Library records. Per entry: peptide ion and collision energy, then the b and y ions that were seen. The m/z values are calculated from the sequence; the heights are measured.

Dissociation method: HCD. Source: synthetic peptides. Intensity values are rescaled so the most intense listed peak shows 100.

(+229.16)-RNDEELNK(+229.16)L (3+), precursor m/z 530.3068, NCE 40
132.102=3 = y1
193.639=4 = b1^2
250.661=7 = b2^2
308.174=100 = b3^2
372.696=20 = b4^2
386.271=4 = b1
437.217=38 = b5^2
489.360=23 = y2
493.759=9 = b6^2
500.314=3 = b2
550.780=14 = b7^2
603.403=35 = y3
615.341=11 = b3
716.487=9 = y4
744.384=4 = b4
845.529=3 = y5
873.426=10 = b5
974.572=8 = y6
986.510=3 = b6
1100.553=5 = b7

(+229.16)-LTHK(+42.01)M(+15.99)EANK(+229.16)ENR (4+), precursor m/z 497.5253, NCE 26
175.119=17 = y1
289.162=45 = y2
291.184=27 = b3^2
343.186=11 = b6^3
343.254=4 = b1
376.237=56 = b4^2
404.880=20 = b8^3
444.302=19 = b2
449.755=20 = b5^2
469.580=76 = y9^3
480.775=25 = y6^2
514.276=13 = b6^2
515.266=12 = y10^3
523.966=13 = b9^3
545.296=42 = y7^2
566.980=100 = b10^3
581.361=37 = b3
604.994=17 = b11^3
618.814=57 = y8^2
703.867=42 = y9^2

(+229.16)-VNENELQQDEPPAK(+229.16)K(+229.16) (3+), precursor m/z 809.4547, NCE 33
329.239=9 = b1
367.270=1 = y2^2
376.276=7 = y1
402.789=1 = y3^2
443.282=5 = b2
451.315=7 = y4^2
499.842=100 = y5^2
564.363=25 = y6^2
572.324=6 = b3
621.877=4 = y7^2
685.906=5 = y8^2
686.367=7 = b4
733.534=3 = y2
749.935=3 = y9^2
804.571=2 = y3
806.477=4 = y10^2
815.410=24 = b5
870.998=1 = y11^2
901.624=12 = y4
928.020=2 = y12^2
928.494=17 = b6
998.676=22 = y5
1026.044=2 = b14^2
1049.563=2 = y14^2
1056.552=10 = b7
1184.611=2 = b8
1242.746=2 = y7
1299.638=9 = b9
1370.804=1 = y8
1428.680=6 = b10

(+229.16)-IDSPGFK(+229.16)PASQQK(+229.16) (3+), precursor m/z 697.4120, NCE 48
343.254=31 = b1
376.276=31 = y1
458.281=100 = b2
504.334=16 = y2
545.313=26 = b3
602.361=4 = b7^2
622.890=2 = y7^2
632.393=7 = y3
642.366=2 = b4
686.405=1 = b9^2
699.387=13 = b5
719.425=11 = y4
773.461=2 = y10^2
790.462=6 = y5
846.456=8 = b6
887.515=25 = y6

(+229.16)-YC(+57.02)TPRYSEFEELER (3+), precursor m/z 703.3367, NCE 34
175.119=100 = y1
304.162=6 = y2
393.234=12 = b1
417.246=29 = y3
454.237=25 = b5^2
546.288=25 = y4
553.264=13 = b2
579.284=2 = b7^2
643.805=32 = b8^2
654.312=39 = b3
675.331=15 = y5
717.340=21 = b9^2
727.849=11 = y11^2
778.373=4 = y12^2
781.861=47 = b10^2
822.399=29 = y6
846.382=74 = b11^2
858.388=12 = y13^2
902.924=16 = b12^2
951.442=8 = y7
967.446=34 = b13^2
1038.474=18 = y8
1201.537=14 = y9

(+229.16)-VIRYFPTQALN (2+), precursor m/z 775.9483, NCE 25
133.061=6 = y1
246.145=6 = y2
317.182=2 = y3
329.239=4 = b1
442.323=1 = b2
445.241=2 = y4
503.308=1 = b6^2
546.288=1 = y5
553.832=1 = b7^2
598.424=1 = b3
617.861=11 = b8^2
643.341=8 = y6
653.379=44 = b9^2
709.922=100 = b10^2
790.409=1 = y7
908.556=9 = b5
1106.656=1 = b7
1109.574=1 = y9
1222.658=2 = y10
1234.715=2 = b8
1305.752=3 = b9

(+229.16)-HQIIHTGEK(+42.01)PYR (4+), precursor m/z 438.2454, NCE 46
175.119=100 = y1
184.118=14 = b1^2
218.121=7 = y3^2
248.147=25 = b2^2
304.690=9 = b3^2
338.182=36 = y2
367.229=68 = b1
435.235=80 = y3
495.288=98 = b2
605.341=11 = y4
608.372=58 = b3
721.456=28 = b4
791.405=5 = y6

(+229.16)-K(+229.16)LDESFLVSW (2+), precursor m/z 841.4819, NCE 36
205.097=14 = y1
292.129=18 = y2
516.310=36 = b5^2
587.428=4 = b1
589.845=100 = b6^2
646.387=86 = b7^2
695.921=18 = b8^2
700.512=2 = b2
739.437=5 = b9^2
815.539=8 = b3
944.582=8 = b4
1031.614=12 = b5
1178.682=22 = b6
1291.766=16 = b7
1390.835=4 = b8

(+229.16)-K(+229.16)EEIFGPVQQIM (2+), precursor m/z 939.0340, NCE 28
150.058=5 = y1
263.142=5 = y2
391.201=4 = y3
519.260=4 = y4
581.847=10 = b6^2
587.428=3 = b1
630.374=7 = b7^2
679.908=26 = b8^2
715.381=4 = y6
716.471=2 = b2
743.937=51 = b9^2
772.402=5 = y7
807.966=100 = b10^2
845.513=6 = b3
864.508=45 = b11^2
919.471=2 = y8
958.597=10 = b4
1105.666=11 = b5
1162.687=7 = b6
1358.808=8 = b8
1486.867=4 = b9

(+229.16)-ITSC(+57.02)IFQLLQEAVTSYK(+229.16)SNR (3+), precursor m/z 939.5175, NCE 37
175.119=19 = y1
343.254=40 = b1
376.194=10 = y3
444.302=15 = b2
492.277=5 = y6^2
531.334=10 = b3
542.801=9 = y7^2
627.854=18 = y9^2
691.365=60 = b4
692.375=25 = y10^2
756.404=17 = y11^2
804.449=100 = b5
812.946=11 = y12^2
869.488=8 = y13^2
896.515=9 = y5
951.517=42 = b6
983.547=12 = y6
1079.576=52 = b7
1084.595=33 = y7
1183.663=12 = y8
1192.660=14 = b8
1237.649=9 = y19^2
1254.700=22 = y9
1305.744=7 = b9
1383.743=15 = y10
1511.802=11 = y11
1624.886=8 = y12

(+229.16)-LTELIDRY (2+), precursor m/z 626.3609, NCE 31
182.081=7 = y1
338.182=100 = y2
343.254=30 = b1
444.302=11 = b2
453.209=6 = y3
535.824=55 = b7^2
566.293=5 = y4
573.345=55 = b3
679.377=29 = y5
686.429=77 = b4
799.513=42 = b5
808.420=8 = y6
909.468=44 = y7
914.540=98 = b6

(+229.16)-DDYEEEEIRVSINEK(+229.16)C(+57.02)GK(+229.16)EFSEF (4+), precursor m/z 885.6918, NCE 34
166.086=3 = y1
345.197=34 = b1
460.224=86 = b2
623.287=24 = b3
704.825=24 = b9^2
754.359=7 = b10^2
763.409=7 = y15^3
770.062=10 = b15^3
795.424=34 = y9^2
797.875=7 = b11^2
801.103=100 = y16^3
842.413=3 = b17^3
854.417=3 = b12^2
859.945=10 = y10^2
887.132=24 = y18^3
911.439=7 = b13^2
916.966=10 = y11^2
930.146=17 = y19^3
973.508=10 = y12^2
975.960=17 = b14^2
1010.415=41 = b6
1015.530=7 = y6
1017.024=31 = y13^2
1027.514=24 = y21^3
1065.857=10 = y22^3
1066.559=31 = y14^2
1072.551=10 = y7
1139.458=62 = b7
1232.582=14 = y8
1252.542=7 = b8

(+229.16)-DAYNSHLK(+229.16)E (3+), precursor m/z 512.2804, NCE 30
148.060=2 = y1
345.197=7 = b1
378.234=35 = y4^2
416.234=8 = b2
421.750=15 = y5^2
459.219=88 = b6^2
478.772=3 = y6^2
505.318=100 = y2
515.761=37 = b7^2
579.298=12 = b3
595.822=6 = y8^2
618.402=67 = y3
693.341=19 = b4
755.461=7 = y4
780.373=36 = b5
842.493=2 = y5
917.431=2 = b6